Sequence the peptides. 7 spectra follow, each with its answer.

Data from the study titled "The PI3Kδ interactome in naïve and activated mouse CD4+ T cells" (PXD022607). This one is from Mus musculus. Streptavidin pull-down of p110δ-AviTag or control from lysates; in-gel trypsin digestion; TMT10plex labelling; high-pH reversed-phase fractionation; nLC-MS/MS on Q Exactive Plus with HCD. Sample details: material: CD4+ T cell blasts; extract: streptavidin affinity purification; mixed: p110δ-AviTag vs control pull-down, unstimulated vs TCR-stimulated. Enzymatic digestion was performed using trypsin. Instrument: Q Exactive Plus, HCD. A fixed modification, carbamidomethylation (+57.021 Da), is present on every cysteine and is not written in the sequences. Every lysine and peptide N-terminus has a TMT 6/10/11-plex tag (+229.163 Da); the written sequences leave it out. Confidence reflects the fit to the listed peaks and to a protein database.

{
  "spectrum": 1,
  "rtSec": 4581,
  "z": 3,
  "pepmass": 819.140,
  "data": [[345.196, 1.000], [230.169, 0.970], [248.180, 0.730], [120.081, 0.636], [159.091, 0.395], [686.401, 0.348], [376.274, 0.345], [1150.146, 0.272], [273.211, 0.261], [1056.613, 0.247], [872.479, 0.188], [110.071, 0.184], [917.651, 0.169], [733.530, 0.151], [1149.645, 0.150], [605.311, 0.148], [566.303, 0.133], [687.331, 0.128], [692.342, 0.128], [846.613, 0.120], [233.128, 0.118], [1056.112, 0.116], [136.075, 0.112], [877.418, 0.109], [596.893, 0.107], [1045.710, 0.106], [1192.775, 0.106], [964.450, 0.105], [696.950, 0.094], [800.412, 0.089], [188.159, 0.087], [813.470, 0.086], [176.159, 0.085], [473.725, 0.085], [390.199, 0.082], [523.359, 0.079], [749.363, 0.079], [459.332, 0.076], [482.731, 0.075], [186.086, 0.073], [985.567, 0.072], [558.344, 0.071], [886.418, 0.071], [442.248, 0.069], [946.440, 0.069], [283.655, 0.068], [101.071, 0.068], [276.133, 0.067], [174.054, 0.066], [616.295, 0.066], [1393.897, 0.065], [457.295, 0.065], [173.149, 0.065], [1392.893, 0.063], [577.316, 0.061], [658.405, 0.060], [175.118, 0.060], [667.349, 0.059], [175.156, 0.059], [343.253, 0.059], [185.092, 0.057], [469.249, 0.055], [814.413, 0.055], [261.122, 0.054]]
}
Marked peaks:
- y1 +K, 376.27
- y2 +K, 733.53
- y3 +L, 846.61
- y4 +A, 917.65
- y4²⁺, 459.33
- y5 +Q, 1045.71
- y5²⁺, 523.36
- y6 +F, 1192.78
- y6²⁺, 596.89
- y8 +SL, 1392.89
- y8²⁺, 696.95
- y15²⁺, 1056.11
- b1 +D, 345.20
- b2 +P, 442.25
- b3 +Y, 605.31
- b4 +S, 692.34
- b5 +G, 749.36
- b6 +Q, 877.42
- b7 +S, 964.45
- b7-H2O, 946.44
- a3, 577.32
- prec-NH3³⁺, 813.47
- internal GQ, 186.09
- internal PY-CO, 233.13
- internal PY, 261.12
- internal FQ, 276.13
- Imm-Q, 101.07
- Imm-F, 120.08
- Imm-Y, 136.08
- intact tag, 230.17
- y15²⁺ iso1, 1056.61
- y8 iso1, 1393.90
Sequence: DPYSGQSVSLFQALKK
Probability: 0.99
Competing matches: none
Molecular formula: C104[13C]12H186N23[15N]3O31
Bond coverage: 14 of 15

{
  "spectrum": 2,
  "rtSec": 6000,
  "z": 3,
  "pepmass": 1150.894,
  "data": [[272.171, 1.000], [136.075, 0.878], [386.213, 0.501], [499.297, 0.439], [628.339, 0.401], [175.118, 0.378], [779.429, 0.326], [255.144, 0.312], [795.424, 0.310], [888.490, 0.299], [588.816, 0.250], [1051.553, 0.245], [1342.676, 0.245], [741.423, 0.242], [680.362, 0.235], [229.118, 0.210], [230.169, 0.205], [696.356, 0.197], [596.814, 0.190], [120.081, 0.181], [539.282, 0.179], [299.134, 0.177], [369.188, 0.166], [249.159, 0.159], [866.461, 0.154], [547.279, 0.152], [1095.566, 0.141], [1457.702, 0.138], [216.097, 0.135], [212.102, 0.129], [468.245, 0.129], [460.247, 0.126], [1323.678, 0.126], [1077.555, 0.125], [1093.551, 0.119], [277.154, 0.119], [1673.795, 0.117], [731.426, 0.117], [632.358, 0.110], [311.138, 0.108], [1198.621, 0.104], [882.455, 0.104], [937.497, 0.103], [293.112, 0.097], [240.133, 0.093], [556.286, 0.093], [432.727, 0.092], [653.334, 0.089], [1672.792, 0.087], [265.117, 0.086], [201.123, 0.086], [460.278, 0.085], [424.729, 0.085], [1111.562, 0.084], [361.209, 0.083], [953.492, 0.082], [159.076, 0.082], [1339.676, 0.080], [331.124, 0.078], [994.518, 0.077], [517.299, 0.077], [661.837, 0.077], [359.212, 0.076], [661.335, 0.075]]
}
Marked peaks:
- y1 +R, 175.12
- y2 +P, 272.17
- y3 +N, 386.21
- y4 +L, 499.30
- y5 +E, 628.34
- y6 +L, 741.42
- y7 +F, 888.49
- y8 +Y, 1051.55
- y9 +F, 1198.62
- y11 +GS, 1342.68
- y12 +D, 1457.70
- y14 +SQ, 1672.79
- b4, 696.36
- b5 +V, 795.42
- b6 +S, 882.46
- b7 +A, 953.49
- b9 +GT, 1111.56
- b11 +VE, 1339.68
- y2-NH3, 255.14
- y3-NH3, 369.19
- b4-CH4SO, 632.36
- b5-CH4SO, 731.43
- b9-H2O, 1093.55
- internal SA, 159.08
- internal TV, 201.12
- internal NP, 212.10
- internal SQ, 216.10
- internal VE, 229.12
- internal YL-CO, 249.16
- internal EY-CO, 265.12
- internal YL, 277.15
- internal EY, 293.11
- internal FY, 311.14
- internal SQD, 331.12
- Imm-F, 120.08
- Imm-Y, 136.08
- intact tag, 230.17
- y14 iso1, 1673.80
Sequence: M(+15.99)VGYVSAGTVEYLYSQDGSFYFLELNPR
Probability: 0.99
Competing matches: none
Molecular formula: C156[13C]4H233N34[15N]O48S
Bond coverage: 18 of 27

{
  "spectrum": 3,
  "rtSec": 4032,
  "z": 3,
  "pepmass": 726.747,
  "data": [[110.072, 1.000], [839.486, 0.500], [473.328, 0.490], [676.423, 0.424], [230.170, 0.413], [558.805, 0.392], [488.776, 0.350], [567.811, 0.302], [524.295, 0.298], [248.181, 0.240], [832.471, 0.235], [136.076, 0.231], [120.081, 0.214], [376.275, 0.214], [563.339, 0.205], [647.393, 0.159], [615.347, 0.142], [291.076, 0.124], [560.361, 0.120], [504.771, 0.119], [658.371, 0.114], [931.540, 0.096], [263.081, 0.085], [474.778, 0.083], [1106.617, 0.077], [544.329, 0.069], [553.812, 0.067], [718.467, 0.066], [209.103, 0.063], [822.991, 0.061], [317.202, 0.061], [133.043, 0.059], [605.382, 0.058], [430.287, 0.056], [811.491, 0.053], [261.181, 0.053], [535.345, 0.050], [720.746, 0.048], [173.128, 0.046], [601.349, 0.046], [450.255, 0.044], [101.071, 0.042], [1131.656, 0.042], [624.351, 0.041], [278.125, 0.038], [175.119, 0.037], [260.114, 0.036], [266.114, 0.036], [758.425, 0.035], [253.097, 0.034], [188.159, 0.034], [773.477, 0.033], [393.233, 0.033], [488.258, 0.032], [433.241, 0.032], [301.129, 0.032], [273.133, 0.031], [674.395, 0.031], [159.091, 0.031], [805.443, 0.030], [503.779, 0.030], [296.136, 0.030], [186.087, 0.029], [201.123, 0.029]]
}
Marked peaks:
- y1 +K, 376.28
- y2 +P, 473.33
- y3 +S, 560.36
- y4 +S, 647.39
- y6 +GQ, 832.47
- y7 +V, 931.54
- y9 +SL, 1131.66
- b1 +Y, 393.23
- b2 +G, 450.26
- b3 +L, 563.34
- b4 +I, 676.42
- b5 +Y, 839.49
- b6²⁺ +H, 488.78
- b7²⁺ +A, 524.30
- b8²⁺ +S, 567.81
- b9²⁺ +L, 624.35
- y5-NH3, 758.43
- b8-H2O²⁺, 558.81
- b9-H2O²⁺, 615.35
- a3, 535.35
- a5, 811.49
- prec-H2O³⁺, 720.75
- internal SL-CO, 173.13
- internal GQ, 186.09
- internal SL, 201.12
- internal HA, 209.10
- internal YH-CO, 273.13
- internal HAS-H2O, 278.13
- internal HAS, 296.14
- internal YH, 301.13
- Imm-Q, 101.07
- Imm-H, 110.07
- Imm-Y, 136.08
- intact tag, 230.17
Sequence: YGLIYHASLVGQSSPK
Probability: 0.99
Competing matches: none
Molecular formula: C95[13C]8H162N22[15N]2O27
Bond coverage: 14 of 15

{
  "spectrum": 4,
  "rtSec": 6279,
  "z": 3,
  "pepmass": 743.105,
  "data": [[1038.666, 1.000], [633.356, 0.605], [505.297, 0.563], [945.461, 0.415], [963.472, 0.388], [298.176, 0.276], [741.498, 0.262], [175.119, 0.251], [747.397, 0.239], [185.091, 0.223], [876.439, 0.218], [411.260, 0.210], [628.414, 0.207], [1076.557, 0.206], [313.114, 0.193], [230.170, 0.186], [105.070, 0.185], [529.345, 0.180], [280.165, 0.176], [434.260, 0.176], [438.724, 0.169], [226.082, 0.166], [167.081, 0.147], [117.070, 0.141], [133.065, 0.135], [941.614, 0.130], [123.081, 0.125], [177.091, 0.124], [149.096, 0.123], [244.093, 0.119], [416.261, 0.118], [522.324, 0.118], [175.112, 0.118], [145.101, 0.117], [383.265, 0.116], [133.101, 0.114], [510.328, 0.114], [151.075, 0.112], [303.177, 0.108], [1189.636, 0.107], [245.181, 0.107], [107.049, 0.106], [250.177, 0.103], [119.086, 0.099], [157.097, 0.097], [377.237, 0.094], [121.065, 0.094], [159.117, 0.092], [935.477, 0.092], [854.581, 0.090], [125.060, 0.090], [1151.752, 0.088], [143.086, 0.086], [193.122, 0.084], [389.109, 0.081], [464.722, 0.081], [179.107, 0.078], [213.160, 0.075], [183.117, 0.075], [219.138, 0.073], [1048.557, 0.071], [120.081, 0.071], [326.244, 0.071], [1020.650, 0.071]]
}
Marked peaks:
- y1 +R, 175.12
- y2 +Q, 303.18
- y3 +L, 416.26
- y4 +L, 529.35
- y5 +V, 628.41
- y6 +L, 741.50
- y7 +I, 854.58
- y8 +S, 941.61
- y9 +P, 1038.67
- y10 +L, 1151.75
- b1 +F, 377.24
- b2 +G, 434.26
- b3 +A, 505.30
- b4 +Q, 633.36
- b5 +N, 747.40
- b6 +E, 876.44
- b7 +S, 963.47
- b8 +L, 1076.56
- b9 +L, 1189.64
- y9-H2O, 1020.65
- b7-H2O, 945.46
- a7, 935.48
- a8, 1048.56
- internal PS-CO, 157.10
- internal PS-H2O, 167.08
- internal PS, 185.09
- internal LV, 213.16
- internal NE-H2O, 226.08
- internal NE, 244.09
- internal LPS-H2O, 280.17
- internal LPS, 298.18
- internal ILV, 326.24
- internal SLLP, 411.26
- internal PSILV, 510.33
- Imm-F, 120.08
- intact tag, 230.17
Sequence: FGAQNESLLPSILVLLQR
Probability: 0.99
Competing matches: none
Molecular formula: C99[13C]4H172N25[15N]O28
Bond coverage: 17 of 17

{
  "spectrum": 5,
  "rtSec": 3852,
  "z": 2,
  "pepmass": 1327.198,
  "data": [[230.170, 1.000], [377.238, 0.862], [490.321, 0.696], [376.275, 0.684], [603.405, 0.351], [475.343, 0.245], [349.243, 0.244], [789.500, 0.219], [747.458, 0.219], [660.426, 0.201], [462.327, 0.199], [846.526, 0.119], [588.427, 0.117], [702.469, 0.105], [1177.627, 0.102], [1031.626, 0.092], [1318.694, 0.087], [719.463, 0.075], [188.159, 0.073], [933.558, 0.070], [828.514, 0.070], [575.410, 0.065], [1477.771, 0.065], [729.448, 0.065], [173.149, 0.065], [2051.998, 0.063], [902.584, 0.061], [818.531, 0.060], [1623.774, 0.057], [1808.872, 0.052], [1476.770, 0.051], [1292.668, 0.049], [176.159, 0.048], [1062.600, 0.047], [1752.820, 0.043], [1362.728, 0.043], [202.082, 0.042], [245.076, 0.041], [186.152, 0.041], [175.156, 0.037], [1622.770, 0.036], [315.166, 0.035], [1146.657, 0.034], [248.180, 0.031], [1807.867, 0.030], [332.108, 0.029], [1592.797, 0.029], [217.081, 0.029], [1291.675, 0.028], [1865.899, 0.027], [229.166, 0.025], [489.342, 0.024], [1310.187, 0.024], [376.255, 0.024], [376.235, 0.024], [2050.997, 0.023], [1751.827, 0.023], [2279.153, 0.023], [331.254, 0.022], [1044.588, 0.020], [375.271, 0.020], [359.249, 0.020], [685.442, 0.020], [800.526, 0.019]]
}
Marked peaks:
- y1 +K, 376.28
- y2 +V, 475.34
- y3 +L, 588.43
- y4 +N, 702.47
- y5 +S, 789.50
- y6 +I, 902.58
- y7 +E, 1031.63
- y8 +D, 1146.66
- y10 +SE, 1362.73
- y11 +N, 1476.77
- y14 +SED, 1807.87
- y17 +GSV, 2051.00
- b1 +F, 377.24
- b2 +I, 490.32
- b3 +I, 603.41
- b4 +G, 660.43
- b5 +S, 747.46
- b6 +V, 846.53
- b7 +S, 933.56
- b8 +E, 1062.60
- b9 +D, 1177.63
- b10 +N, 1291.68
- b13 +SED, 1622.77
- b14 +E, 1751.83
- y1-NH3, 359.25
- y4-NH3, 685.44
- b5-H2O, 729.45
- b6-H2O, 828.51
- b8-H2O, 1044.59
- a1, 349.24
- a2, 462.33
- a3, 575.41
- a5, 719.46
- a6, 818.53
- prec-NH3²⁺, 1318.69
- internal NS, 202.08
- internal SE, 217.08
- internal ED, 245.08
- internal ISN, 315.17
- internal SED, 332.11
- intact tag, 230.17
- y11 iso1, 1477.77
- b13 iso1, 1623.77
- b14 iso1, 1752.82
- y14 iso1, 1808.87
Sequence: FIIGSVSEDNSEDEISNLVK
Probability: 0.99
Competing matches: none
Molecular formula: C110[13C]8H191N25[15N]2O41
Bond coverage: 18 of 19

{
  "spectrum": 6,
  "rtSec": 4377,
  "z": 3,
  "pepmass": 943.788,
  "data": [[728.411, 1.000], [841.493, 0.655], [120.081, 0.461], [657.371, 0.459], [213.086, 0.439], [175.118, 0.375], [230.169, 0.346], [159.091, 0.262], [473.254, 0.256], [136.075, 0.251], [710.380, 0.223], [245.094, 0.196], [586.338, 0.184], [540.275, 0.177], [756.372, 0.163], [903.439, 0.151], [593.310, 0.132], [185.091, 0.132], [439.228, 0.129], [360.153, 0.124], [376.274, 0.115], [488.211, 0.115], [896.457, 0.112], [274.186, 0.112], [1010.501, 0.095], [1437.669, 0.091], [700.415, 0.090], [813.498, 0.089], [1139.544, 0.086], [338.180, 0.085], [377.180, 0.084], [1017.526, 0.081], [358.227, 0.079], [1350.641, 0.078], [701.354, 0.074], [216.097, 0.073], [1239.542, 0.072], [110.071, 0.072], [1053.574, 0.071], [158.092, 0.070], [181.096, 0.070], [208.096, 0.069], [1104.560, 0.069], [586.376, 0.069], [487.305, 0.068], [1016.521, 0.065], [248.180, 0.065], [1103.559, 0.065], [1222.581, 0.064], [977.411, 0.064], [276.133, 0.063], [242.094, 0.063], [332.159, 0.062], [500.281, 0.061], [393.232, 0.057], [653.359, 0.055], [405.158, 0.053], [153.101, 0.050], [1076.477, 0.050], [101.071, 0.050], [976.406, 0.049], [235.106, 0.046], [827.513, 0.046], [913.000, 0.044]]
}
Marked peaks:
- y1 +R, 175.12
- y2 +Y, 338.18
- y3 +T, 439.23
- y4 +T, 540.28
- y5 +L, 653.36
- y6 +G, 710.38
- y7 +W, 896.46
- y8 +N, 1010.50
- y9 +E, 1139.54
- b1 +Q, 358.23
- b2 +D, 473.25
- b3 +L, 586.34
- b4 +A, 657.37
- b5 +A, 728.41
- b6 +I, 841.49
- b8 +PD, 1053.57
- y1-NH3, 158.09
- y10-CH4SO, 1222.58
- y12-CH4SO, 1350.64
- y13-CH4SO, 1437.67
- a5, 700.42
- a6, 813.50
- internal PD-CO, 185.09
- internal PD, 213.09
- internal QS, 216.10
- internal FQ, 276.13
- internal PDF, 360.15
- internal PDFQ, 488.21
- Imm-Q, 101.07
- Imm-F, 120.08
- Imm-Y, 136.08
- Imm-W, 159.09
- intact tag, 230.17
Sequence: QDLAAIPDFQSGAM(+15.99)ENWGLTTYR
Probability: 0.99
Competing matches: none
Molecular formula: C122[13C]4H190N31[15N]O40S
Bond coverage: 16 of 22

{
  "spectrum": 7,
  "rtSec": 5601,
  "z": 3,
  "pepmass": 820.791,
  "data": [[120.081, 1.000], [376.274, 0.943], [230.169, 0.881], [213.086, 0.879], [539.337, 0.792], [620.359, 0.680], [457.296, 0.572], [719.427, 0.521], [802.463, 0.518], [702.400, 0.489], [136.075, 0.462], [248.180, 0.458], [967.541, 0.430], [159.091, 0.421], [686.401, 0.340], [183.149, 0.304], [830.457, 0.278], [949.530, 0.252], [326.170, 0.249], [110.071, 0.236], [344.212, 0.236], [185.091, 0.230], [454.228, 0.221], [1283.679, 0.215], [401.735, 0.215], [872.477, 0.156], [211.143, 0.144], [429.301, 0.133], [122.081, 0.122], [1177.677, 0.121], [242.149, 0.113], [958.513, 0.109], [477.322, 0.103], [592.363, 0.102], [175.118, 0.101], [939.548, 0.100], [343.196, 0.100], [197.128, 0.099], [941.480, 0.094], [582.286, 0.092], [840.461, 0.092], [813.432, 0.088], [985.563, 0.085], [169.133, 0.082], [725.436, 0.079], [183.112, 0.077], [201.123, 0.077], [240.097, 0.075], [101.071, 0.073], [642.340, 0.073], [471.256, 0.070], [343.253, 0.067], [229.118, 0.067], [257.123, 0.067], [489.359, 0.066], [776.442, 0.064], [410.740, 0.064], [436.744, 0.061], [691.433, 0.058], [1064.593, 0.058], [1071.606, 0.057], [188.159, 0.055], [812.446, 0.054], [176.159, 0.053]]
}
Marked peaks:
- y1 +K, 376.27
- y2 +Y, 539.34
- y3 +Y, 702.40
- y4 +Q, 830.46
- y5 +Q, 958.51
- y6 +L, 1071.61
- y8 +PD, 1283.68
- y8²⁺, 642.34
- b1 +N, 344.21
- b2 +L, 457.30
- b3 +Y, 620.36
- b4 +V, 719.43
- b6 +TF, 967.54
- b7 +P, 1064.59
- b8 +I, 1177.68
- y4-H2O, 812.45
- y4-NH3, 813.43
- b5-H2O, 802.46
- b6-H2O, 949.53
- a2, 429.30
- a3, 592.36
- a4, 691.43
- a6, 939.55
- internal VT-H2O, 183.11
- internal PI-CO, 183.15
- internal PD-CO, 185.09
- internal VT, 201.12
- internal PI, 211.14
- internal PD, 213.09
- internal DL, 229.12
- internal LQ, 242.15
- internal QQ, 257.12
- internal IPD, 326.17
- internal PDLQ, 454.23
- internal PDLQQ, 582.29
- Imm-Q, 101.07
- Imm-F, 120.08
- Imm-Y, 136.08
- intact tag, 230.17
Sequence: NLYVTFPIPDLQQYYK
Probability: 0.99
Competing matches: none
Molecular formula: C113[13C]8H180N22[15N]2O30
Bond coverage: 13 of 15